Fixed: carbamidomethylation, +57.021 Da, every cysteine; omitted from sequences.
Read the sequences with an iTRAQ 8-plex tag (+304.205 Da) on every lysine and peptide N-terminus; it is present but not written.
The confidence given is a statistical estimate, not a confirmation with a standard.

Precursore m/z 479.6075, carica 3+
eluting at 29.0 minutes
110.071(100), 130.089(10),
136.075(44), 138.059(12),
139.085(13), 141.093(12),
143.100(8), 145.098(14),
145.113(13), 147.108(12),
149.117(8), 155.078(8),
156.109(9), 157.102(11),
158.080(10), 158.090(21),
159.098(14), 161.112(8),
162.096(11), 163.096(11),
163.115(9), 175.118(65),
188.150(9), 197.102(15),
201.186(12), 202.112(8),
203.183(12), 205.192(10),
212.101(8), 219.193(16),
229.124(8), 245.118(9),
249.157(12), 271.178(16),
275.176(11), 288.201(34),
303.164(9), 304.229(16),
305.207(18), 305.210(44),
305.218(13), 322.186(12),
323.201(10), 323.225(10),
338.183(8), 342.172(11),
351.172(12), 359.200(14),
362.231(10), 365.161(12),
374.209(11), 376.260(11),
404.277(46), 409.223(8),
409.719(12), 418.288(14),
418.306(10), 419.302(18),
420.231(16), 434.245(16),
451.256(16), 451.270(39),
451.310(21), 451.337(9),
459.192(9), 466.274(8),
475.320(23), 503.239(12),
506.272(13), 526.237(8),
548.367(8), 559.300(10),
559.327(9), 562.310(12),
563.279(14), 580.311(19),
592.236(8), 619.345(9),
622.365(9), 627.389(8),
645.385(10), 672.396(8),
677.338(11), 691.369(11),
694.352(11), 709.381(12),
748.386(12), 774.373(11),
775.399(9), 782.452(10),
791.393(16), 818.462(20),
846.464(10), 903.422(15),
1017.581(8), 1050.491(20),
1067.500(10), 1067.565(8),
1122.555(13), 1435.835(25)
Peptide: DRIEIFPSR [0.90]
Formula: C57[13C]7H105N18[15N]O18; Precursor error: -5.8 ppm; Intensity explained: 18%; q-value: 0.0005; Source protein: V-type proton ATPase subunit D (A0ABI8AAC6); Protein's organism: Felis catus; Precursor neutral mass: 1435.801 Da; Order taken from the database: R2-I3, P7-S8
What each peak is:
175.118: y1
305.210: intact tag
158.090: y1-NH3
818.462: b4
420.231: b1
359.200: y3
506.272: y4
748.386: y6
342.172: y3-NH3
559.300: b2-NH3
245.118: y2-NH3
619.345: y5
672.396: b3-NH3
1017.581: y8
466.274: b5^2

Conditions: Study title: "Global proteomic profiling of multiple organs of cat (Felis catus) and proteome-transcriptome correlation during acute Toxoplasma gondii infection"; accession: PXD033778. The sample originates from Felis catus. Experimental condition: time: 7 days post-infection. Enzyme: trypsin. The instrument in this experiment was TripleTOF 5600.